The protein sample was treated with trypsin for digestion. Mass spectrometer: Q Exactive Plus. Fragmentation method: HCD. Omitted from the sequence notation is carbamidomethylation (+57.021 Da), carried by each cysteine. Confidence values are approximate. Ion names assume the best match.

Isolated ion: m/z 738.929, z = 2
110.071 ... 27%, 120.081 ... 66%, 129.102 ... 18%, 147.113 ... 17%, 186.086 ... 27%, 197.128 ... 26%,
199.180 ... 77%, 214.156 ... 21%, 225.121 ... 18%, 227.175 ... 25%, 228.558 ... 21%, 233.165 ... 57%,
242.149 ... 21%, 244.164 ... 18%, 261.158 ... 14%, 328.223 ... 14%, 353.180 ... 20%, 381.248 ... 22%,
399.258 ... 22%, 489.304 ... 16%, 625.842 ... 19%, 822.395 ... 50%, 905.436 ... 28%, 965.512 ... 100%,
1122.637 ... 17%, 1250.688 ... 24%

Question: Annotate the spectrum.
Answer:
ion	m/z
y1	147.113
y8	965.512
y11	1250.688
y11²⁺	625.842
b2	227.175
b3	328.223
b4	399.258
b10	1122.637
y1-H2O	129.102
b4-H2O	381.248
a2	199.180
immonium H	110.071

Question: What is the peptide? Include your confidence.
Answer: LITAIPERIDAHK (0.99)

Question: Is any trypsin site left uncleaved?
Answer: 1, on the C-terminal side of R8.